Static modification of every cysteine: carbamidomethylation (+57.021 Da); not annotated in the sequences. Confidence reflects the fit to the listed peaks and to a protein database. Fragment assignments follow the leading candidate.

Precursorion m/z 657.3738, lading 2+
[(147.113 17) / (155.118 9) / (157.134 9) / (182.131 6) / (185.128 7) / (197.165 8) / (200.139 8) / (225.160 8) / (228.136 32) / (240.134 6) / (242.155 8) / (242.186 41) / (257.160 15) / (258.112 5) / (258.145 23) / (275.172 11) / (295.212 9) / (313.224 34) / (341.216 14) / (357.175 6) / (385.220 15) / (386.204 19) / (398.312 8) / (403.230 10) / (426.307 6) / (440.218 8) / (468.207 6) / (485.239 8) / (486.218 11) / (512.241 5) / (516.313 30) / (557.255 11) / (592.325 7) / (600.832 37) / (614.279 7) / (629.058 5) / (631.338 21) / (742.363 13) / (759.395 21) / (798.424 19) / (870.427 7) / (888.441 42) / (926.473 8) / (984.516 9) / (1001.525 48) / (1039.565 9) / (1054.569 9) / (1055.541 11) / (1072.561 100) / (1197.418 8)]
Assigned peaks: 147.11 [y(1)]; 157.13 [internal AI-CO]; 185.13 [internal AI]; 200.14 [internal KA]; 225.16 [b(2)-NH3]; 242.19 [b(2)]; 257.16 [y(2)-H2O]; 258.15 [y(2)-NH3]; 275.17 [y(2)]; 295.21 [b(3)-H2O]; 313.22 [b(3)]; 357.18 [internal QDL]; 385.22 [y(3)-H2O]; 386.20 [y(3)-NH3]; 398.31 [a(4)]; 403.23 [y(3)]; 426.31 [b(4)]; 485.24 [internal QDLQ]; 486.22 [internal IEQD]; 516.31 [y(4)]; 592.33 [y(10)-NH3^2]; 600.83 [y(10)^2]; 631.34 [y(5)]; 759.40 [y(6)]; 870.43 [y(7)-H2O]; 888.44 [y(7)]; 1001.53 [y(8)]; 1055.54 [y(9)-NH3]; 1072.56 [y(9)]
Best candidate: LKAIEQDLQQK
Confidence: 99%
Error: -1.5 ppm
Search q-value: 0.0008
Order taken from the database: none

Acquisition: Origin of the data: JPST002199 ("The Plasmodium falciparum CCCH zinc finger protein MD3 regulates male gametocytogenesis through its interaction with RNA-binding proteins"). Conditions of this sample: organism: Plasmodium falciparum. enzyme=trypsin. Precursors were fragmented using HCD.